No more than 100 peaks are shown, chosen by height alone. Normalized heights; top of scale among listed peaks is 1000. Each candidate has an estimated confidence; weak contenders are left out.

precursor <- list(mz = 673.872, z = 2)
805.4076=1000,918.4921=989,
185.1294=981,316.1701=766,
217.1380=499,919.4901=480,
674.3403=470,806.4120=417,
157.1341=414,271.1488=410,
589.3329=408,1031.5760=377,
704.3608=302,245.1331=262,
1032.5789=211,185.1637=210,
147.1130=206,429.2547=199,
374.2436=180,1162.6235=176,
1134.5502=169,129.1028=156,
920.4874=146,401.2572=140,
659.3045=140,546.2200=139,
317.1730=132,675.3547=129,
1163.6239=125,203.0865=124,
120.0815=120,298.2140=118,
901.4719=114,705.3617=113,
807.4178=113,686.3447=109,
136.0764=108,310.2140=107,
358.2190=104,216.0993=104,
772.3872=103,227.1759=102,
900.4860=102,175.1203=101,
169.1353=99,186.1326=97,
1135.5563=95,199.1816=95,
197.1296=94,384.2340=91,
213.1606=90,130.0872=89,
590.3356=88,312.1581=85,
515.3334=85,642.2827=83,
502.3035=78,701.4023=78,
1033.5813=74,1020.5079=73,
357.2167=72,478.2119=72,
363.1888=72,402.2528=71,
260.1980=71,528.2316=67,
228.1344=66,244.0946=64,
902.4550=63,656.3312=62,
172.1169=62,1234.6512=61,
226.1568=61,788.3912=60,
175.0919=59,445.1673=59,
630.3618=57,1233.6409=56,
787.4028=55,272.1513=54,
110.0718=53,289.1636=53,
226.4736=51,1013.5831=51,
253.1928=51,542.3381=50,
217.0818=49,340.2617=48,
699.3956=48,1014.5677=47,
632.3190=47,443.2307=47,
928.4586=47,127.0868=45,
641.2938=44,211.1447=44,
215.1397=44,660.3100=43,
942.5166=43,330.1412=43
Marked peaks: 147.1130 [y1 +K] | 260.1980 [y2 +I] | 374.2436 [y3 +N] | 502.3035 [y4 +Q] | 589.3329 [y5 +S] | 704.3608 [y6 +D] | 805.4076 [y7 +T] | 918.4921 [y8 +L] | 1031.5760 [y9 +L] | 1162.6235 [y10 +M] | 185.1294 [b2 +LA] | 316.1701 [b3 +M] | 429.2547 [b4 +L] | 542.3381 [b5 +L] | 129.1028 [y1-H2O] | 130.0872 [y1-NH3] | 357.2167 [y3-NH3] | 686.3447 [y6-H2O] | 787.4028 [y7-H2O] | 900.4860 [y8-H2O] | 901.4719 [y8-NH3] | 157.1341 [a2] | 401.2572 [a4] | 175.0919 [internal-AM-CO] | 197.1296 [internal-LT-H2O] | 199.1816 [internal-LL-CO] | 203.0865 [internal-AM] | 215.1397 [internal-LT] | 216.0993 [internal-SQ] | 217.0818 [internal-TD] | 217.1380 [internal-ML-CO] | 227.1759 [internal-LL] | 228.1344 [internal-NI] | 245.1331 [internal-ML] | 330.1412 [internal-SQN] | 358.2190 [internal-MLL] | 445.1673 [internal-DSQN] | 186.1326 [b2 M+1] | 317.1730 [b3 M+1] | 590.3356 [y5 M+1] | 705.3617 [y6 M+1] | 806.4120 [y7 M+1] | 807.4178 [y7 M+2] | 919.4901 [y8 M+1] | 920.4874 [y8 M+2] | 1032.5789 [y9 M+1] | 1033.5813 [y9 M+2] | 1163.6239 [y10 M+1]
Sequences that fit:
#1 LAMLLTDSQNIK, probability 95%
PTMs: none | Chemical formula: C58H103N15O19S | Calculated monoisotopic mass: 1345.7275 Da | Intensity explained: 69% | Residues the ladder does not order: L1-A2

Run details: Peptides were produced with trypsin as the protease. The method of fragmentation was HCD.